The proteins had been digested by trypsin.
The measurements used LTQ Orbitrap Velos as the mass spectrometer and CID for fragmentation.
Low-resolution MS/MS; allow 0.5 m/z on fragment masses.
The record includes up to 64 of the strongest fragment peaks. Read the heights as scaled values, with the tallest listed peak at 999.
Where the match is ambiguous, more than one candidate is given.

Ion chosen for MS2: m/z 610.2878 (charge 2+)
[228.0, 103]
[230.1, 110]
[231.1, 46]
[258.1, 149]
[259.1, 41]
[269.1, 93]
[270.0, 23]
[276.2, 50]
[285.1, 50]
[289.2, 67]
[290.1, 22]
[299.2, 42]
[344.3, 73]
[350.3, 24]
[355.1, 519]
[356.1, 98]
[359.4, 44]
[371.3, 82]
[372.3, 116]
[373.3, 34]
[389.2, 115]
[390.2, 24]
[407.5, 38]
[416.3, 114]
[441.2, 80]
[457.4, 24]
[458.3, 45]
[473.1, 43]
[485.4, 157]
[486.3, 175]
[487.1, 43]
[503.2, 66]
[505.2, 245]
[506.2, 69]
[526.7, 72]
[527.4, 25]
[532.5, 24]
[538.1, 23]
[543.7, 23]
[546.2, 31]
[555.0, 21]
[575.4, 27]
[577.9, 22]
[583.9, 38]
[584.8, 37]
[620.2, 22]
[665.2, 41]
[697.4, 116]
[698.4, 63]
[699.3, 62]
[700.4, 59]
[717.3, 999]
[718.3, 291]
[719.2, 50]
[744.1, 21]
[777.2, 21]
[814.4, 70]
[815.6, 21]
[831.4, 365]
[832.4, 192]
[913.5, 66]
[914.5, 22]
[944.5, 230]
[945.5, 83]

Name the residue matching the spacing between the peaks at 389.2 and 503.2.
That is a gap of 114.0, so it matches asparagine (N) (residue mass 114.0).

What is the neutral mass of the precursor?
Computed: 1218.561 Da. Method: (m/z − 1.00728) × 2.

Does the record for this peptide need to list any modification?
The answer is no.

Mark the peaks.
289.2 → y2 +NR
505.2 → y4 +SE
620.2 → y5 +D
717.3 → y6 +P
831.4 → y7 +N
416.3 → y7++
944.5 → y8 +I
546.2 → y9++ +F
276.2 → b2 +QF
389.2 → b3 +I
503.2 → b4 +N
814.4 → y7-NH3
258.1 → b2-H2O
371.3 → b3-H2O
372.3 → b3-NH3
485.4 → b4-H2O
486.3 → b4-NH3
697.4 → b6-H2O
913.5 → b8-H2O
373.3 → b3-NH3 M+1
390.2 → b3 M+1
487.1 → b4-NH3 M+1
506.2 → y4 M+1
718.3 → y6 M+1
832.4 → y7 M+1
945.5 → y8 M+1

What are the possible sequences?
#1 QFINPDSENR (prob. 99%)

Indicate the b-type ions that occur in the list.
b2, b3 and b4.

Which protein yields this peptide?
Coiled-coil domain containing 146 (A0A4X1VB77), residues 730 to 739 (shared; other genes: 7).

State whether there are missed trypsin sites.
No, none.

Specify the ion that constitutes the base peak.
You are looking at y6 at m/z 717.3, which corresponds to the last 6 residues (PDSENR), charge 1+.